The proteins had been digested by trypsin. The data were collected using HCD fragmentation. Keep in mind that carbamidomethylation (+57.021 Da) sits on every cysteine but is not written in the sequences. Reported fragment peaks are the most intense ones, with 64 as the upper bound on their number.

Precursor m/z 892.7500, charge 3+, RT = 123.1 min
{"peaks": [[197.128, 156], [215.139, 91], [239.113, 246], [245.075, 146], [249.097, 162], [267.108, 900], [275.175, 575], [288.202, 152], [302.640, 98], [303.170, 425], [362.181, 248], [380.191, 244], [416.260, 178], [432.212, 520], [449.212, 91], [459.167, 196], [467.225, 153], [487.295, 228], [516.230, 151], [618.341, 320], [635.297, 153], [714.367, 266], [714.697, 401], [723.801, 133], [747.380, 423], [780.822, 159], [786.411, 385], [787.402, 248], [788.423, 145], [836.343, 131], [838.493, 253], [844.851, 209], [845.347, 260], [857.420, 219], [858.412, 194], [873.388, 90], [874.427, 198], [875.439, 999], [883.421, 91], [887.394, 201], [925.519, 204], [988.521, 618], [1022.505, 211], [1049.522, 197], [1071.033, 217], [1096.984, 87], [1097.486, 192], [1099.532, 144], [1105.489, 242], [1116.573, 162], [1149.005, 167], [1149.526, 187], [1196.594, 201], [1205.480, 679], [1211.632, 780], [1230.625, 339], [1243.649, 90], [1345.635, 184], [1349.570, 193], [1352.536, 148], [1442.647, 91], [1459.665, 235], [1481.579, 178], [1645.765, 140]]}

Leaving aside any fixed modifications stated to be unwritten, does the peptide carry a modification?
No, there is none to report.

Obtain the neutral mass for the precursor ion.
2675.228 Da, calculated as (m/z − 1.00728) × 3.

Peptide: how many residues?
23 residues long.

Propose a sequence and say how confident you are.
HEISPGHDGTWNDNQLQEMAQLR - 0.99

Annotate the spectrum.
288.202 (y2) | 416.260 (y3) | 487.295 (y4) | 618.341 (y5) | 747.380 (y6) | 875.439 (y7) | 988.521 (y8) | 1116.573 (y9) | 1230.625 (y10) | 1345.635 (y11) | 1645.765 (y13) | 1105.489 (y19++) | 1149.005 (y20++) | 267.108 (b2) | 380.191 (b3) | 467.225 (b4) | 873.388 (b8) | 516.230 (b10++) | 723.801 (b13++) | 780.822 (b14++) | 844.851 (b15++) | 857.420 (y7-H2O) | 858.412 (y7-NH3) | 1442.647 (y12-NH3) | 1096.984 (y19-NH3++) | 249.097 (b2-H2O) | 362.181 (b3-H2O) | 449.212 (b4-H2O) | 836.343 (b15-NH3++) | 239.113 (a2) | 845.347 (b15++ 13C) | 1097.486 (y19-NH3++ 13C)